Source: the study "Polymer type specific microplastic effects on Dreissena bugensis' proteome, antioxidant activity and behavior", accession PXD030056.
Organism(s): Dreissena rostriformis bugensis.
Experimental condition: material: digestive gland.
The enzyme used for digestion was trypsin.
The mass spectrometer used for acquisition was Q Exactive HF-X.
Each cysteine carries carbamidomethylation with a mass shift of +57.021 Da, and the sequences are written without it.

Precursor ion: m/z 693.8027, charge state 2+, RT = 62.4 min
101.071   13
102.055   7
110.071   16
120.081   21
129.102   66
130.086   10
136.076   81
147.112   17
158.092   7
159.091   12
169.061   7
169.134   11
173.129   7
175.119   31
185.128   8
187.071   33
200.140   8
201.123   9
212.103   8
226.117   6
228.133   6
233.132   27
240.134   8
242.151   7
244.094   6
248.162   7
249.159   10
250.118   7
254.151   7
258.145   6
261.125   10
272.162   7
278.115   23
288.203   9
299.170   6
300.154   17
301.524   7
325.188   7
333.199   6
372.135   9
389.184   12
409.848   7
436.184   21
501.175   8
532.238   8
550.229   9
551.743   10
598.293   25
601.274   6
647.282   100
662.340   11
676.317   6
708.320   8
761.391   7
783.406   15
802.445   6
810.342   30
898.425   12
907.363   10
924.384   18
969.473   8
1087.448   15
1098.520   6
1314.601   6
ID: EGLYNYPNCEK - 99%
PTMs: only the fixed ones
Formula: C60H87N15O21S
Calculated mass: 1385.5922 Da
Explained intensity: 55%
Protein: Laminin subunit alpha (DPMN_105211, A0A9D4HB69)
Observed mass: 1385.591 Da
Residues whose order the peaks leave open: E1-G2, C9-E10
Matched peaks:
a1+: 102.06
y1-H2O+: 129.10
y1-NH3+: 130.09
immonium Y: 136.08
y1+: 147.11
b2-H2O+: 169.06
b2+: 187.07
internal PN: 212.10
internal YN-CO: 250.12
y2-H2O+: 258.15
a3+: 272.16
internal YN: 278.12
b3+: 300.15
internal PNC: 372.14
y3+: 436.18
internal PNCE: 501.18
y4+: 550.23
y5+: 647.28
y6+: 810.34
y7-NH3+: 907.36
y7+: 924.38
y8+: 1087.45